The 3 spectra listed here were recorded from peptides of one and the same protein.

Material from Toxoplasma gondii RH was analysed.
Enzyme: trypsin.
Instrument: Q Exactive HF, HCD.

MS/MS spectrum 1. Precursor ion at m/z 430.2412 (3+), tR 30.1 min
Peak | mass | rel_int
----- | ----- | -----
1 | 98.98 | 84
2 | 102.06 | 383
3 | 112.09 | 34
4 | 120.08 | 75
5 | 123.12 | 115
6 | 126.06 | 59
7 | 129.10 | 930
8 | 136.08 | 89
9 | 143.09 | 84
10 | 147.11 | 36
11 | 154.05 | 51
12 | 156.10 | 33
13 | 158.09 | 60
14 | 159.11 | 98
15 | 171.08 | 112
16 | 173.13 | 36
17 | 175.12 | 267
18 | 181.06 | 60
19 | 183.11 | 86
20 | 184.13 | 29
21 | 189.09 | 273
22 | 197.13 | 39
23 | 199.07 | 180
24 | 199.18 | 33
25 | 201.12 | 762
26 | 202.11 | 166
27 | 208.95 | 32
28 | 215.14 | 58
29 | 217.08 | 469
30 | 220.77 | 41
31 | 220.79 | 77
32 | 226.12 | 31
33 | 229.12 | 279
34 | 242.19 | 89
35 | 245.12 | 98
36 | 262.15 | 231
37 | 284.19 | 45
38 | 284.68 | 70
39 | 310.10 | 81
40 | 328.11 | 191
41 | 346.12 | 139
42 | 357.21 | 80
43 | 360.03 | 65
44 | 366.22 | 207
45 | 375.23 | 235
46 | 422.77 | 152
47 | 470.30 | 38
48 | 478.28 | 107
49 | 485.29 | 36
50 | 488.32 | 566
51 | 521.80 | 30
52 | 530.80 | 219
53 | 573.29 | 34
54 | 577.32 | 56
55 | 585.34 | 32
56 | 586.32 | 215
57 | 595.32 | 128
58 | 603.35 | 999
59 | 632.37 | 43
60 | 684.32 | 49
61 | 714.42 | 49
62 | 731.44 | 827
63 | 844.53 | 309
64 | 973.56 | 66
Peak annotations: y1 at 175.12; y2 at 262.15; y3 at 375.23; y4 at 488.32; y5 at 603.35; y6 at 731.44; y6++ at 366.22; y7 at 844.53; y7++ at 422.77; y8 at 973.56; y9++ at 530.80; y10++ at 595.32; b2 at 229.12; y1-NH3 at 158.09; y2-NH3 at 245.12; y5-H2O at 585.34; y5-NH3 at 586.32; y6-NH3 at 714.42; y8-H2O++ at 478.28; y9-H2O++ at 521.80; a2 at 201.12; internal-ES-CO at 189.09; internal-ES-H2O at 199.07; internal-ES at 217.08; internal-IK at 242.19; internal-ESE-H2O at 328.11; internal-ESE at 346.12; internal-IKD at 357.21; immonium E at 102.06; immonium R-NH3 at 112.09
Match: VESEIKDLISR
Confidence in the match: 0.99

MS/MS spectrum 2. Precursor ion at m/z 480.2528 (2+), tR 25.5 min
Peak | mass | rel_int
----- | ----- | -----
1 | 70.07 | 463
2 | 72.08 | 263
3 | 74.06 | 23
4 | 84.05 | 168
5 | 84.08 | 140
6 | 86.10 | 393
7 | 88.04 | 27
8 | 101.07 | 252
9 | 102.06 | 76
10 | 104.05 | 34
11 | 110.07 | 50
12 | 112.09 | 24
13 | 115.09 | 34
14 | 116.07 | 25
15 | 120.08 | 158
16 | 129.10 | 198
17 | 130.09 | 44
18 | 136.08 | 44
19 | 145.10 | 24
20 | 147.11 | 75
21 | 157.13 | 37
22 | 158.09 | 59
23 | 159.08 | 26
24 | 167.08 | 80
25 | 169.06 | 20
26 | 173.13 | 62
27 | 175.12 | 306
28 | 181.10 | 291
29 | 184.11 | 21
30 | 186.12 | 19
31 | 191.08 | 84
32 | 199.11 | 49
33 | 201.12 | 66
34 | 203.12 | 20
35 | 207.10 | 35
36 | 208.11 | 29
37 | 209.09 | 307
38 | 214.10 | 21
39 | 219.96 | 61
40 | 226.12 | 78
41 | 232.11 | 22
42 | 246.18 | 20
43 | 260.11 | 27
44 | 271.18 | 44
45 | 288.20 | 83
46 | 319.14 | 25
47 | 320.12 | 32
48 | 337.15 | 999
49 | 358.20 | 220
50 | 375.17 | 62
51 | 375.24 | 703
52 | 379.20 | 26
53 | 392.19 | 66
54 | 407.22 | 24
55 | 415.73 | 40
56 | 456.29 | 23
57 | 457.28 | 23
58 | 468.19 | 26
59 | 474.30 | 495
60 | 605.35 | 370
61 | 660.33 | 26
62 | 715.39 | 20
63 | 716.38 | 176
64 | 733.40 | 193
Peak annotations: y1 at 175.12; y2 at 288.20; y3 at 375.24; y4 at 474.30; y5 at 605.35; y6 at 733.40; y7++ at 415.73; y1-NH3 at 158.09; y2-NH3 at 271.18; y4-H2O at 456.29; y4-NH3 at 457.28; y6-H2O at 715.39; y6-NH3 at 716.38; y7-NH3++ at 407.22; b2-H2O at 209.09; b3-H2O at 337.15; b4-H2O at 468.19; a1 at 102.06; a2 at 199.11; internal-SL-CO at 173.13; internal-SL at 201.12; internal-PQ at 226.12; internal-QM-CO at 232.11; internal-QM at 260.11; immonium P at 70.07; immonium V at 72.08; immonium E-H2O at 84.05; immonium L/I at 86.10; immonium Q at 101.07; immonium M at 104.05; immonium R-NH3 at 112.09
Match: EPQMVSLR
Confidence in the match: 0.99

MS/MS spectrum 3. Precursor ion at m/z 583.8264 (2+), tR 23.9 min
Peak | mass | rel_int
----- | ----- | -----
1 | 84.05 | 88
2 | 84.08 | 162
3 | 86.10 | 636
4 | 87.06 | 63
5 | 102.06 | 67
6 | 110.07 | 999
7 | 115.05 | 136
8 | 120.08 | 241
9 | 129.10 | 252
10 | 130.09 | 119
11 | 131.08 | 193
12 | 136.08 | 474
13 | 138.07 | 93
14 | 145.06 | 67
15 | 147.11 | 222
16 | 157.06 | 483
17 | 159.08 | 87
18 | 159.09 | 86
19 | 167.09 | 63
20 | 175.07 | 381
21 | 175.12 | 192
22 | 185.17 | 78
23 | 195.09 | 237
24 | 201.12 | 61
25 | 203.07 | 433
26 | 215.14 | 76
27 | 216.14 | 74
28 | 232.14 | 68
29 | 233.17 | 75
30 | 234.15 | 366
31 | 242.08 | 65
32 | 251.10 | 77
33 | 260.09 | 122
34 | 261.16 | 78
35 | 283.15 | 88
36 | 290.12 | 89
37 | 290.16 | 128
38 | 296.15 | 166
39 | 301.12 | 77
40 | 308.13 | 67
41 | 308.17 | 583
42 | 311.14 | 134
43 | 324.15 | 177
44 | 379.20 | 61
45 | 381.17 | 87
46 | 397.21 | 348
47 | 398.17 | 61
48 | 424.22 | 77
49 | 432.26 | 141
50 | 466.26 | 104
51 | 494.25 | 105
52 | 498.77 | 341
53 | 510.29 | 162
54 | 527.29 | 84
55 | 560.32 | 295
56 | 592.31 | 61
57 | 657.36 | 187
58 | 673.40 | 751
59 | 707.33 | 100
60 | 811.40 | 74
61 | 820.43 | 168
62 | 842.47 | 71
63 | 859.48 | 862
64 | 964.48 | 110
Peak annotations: y1 at 175.12; y2 at 232.14; y4 at 432.26; y5 at 560.32; y6 at 673.40; y7 at 859.48; y8++ at 498.77; y9++ at 527.29; b3 at 308.17; b4 at 494.25; b3-H2O at 290.16; a4 at 466.26; internal-GH-CO at 167.09; internal-GH at 195.09; internal-SL at 201.12; internal-HW-CO at 296.15; internal-HW at 324.15; internal-GHW at 381.17; immonium Q-NH3 at 84.05; immonium L/I at 86.10; immonium H at 110.07; immonium W at 159.09
Match: LGHWLQSLGR
Confidence in the match: 0.99

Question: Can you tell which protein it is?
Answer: Rhoptry kinase family protein ROP39 (BN1205_072800, V4Z9F7).

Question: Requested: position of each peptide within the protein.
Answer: LGHWLQSLGR (229-238), EPQMVSLR (276-283), VESEIKDLISR (530-540).

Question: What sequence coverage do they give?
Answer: Together they cover 29 out of 588 residues (5%).